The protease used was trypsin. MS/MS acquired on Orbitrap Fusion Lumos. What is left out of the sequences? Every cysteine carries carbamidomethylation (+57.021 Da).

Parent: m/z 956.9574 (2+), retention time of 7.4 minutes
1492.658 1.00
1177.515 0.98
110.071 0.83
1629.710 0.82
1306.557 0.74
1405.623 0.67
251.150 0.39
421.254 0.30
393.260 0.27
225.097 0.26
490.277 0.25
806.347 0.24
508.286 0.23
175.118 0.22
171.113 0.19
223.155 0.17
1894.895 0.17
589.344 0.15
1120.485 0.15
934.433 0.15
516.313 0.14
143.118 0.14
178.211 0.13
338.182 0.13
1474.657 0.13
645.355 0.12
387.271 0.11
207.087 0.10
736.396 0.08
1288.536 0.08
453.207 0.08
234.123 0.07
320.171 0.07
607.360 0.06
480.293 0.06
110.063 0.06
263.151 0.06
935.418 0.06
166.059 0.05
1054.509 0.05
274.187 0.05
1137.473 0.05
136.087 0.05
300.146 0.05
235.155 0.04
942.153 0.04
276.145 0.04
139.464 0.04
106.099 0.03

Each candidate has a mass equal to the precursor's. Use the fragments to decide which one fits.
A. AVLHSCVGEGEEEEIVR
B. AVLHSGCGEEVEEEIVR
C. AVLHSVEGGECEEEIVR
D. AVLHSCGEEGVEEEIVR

C. Tally of matched b and y ions: 11 for A, 11 for B, 17 for C and 11 for D.

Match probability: 99%
Peak assignments:
* 175.118 = y1
* 274.187 = y2
* 387.271 = y3
* 516.313 = y4
* 645.355 = y5
* 934.433 = y7
* 1120.485 = y9
* 1177.515 = y10
* 1306.557 = y11
* 1405.623 = y12
* 1492.658 = y13
* 1629.710 = y14
* 171.113 = b2
* 421.254 = b4
* 508.286 = b5
* 607.360 = b6
* 736.396 = b7
* 1288.536 = y11-18
* 1474.657 = y13-18
* 806.347 = y14-18^2+
* 490.277 = b5-18
* 589.344 = b6-18
* 143.118 = a2
* 393.260 = a4
* 480.293 = a5
* 207.087 = HS-18 internal
* 223.155 = LH-28 internal
* 225.097 = HS internal
* 251.150 = LH internal
* 320.171 = LHS-18 internal
* 338.182 = LHS internal
* 453.207 = HSVE internal
* 110.071 = imm H